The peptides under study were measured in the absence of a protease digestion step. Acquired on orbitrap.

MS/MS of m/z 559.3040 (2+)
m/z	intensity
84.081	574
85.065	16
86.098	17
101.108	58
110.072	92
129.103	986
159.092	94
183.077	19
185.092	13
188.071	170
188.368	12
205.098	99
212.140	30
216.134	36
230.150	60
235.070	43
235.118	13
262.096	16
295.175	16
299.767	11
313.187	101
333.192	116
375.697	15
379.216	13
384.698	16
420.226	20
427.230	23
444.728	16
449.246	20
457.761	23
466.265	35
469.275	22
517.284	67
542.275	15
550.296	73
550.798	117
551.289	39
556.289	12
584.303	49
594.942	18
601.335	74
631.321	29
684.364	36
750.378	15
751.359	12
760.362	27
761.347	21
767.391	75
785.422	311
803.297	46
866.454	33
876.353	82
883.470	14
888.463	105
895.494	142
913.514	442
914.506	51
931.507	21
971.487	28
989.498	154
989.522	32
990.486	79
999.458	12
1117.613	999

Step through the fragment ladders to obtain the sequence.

Taking the precursor at m/z 559.3040 with its charge of 2+, we get a neutral mass of 1116.593 Da.

y ladder, read from the C-terminal end, beginning with water plus a proton (19.018):
y1 205.098: +186.080 = W
y2 333.192: +128.094 = K
y3 420.226: +87.034 = S
y4 517.284: +97.058 = P
y5 631.321: +114.037 = N
y6 760.362: +129.041 = E
y7 888.463: +128.101 = K
y8 989.498: +101.035 = T
Between the last y ion and the whole peptide (MH+): 128.10 = K

b ions in order from the N-terminus, measured from a proton (1.007):
b2 230.150: +229.143 = a mass that would fit K + T
b ion 601.335: +371.185 = an open gap
b ion 785.422: +184.087 = a mass that would fit P + S
b ion 913.514: +128.092 = K
Beyond the last b ion, up to the whole peptide (MH+, less water): 186.08 = W

It matches KTKENPSKW, which is 1116.593 Da by calculation.

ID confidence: confident
Ion assignments: 84.081 = immonium K-NH3 | 101.108 = a1 | 159.092 = immonium W | 205.098 = y1 | 212.140 = b2-H2O | 230.150 = b2 | 295.175 = PSK-H2O internal | 313.187 = PSK internal | 333.192 = y2 | 384.698 = b7-NH3++ | 420.226 = y3 | 427.230 = NPSK internal | 444.728 = y7++ | 469.275 = b4-H2O | 517.284 = y4 | 550.296 = precursor-H2O++ | 550.798 = precursor-NH3++ | 584.303 = b5-NH3 | 601.335 = b5 | 631.321 = y5 | 760.362 = y6 | 767.391 = b7-H2O | 785.422 = b7 | 888.463 = y7 | 895.494 = b8-H2O | 913.514 = b8 | 971.487 = y8-H2O | 989.498 = y8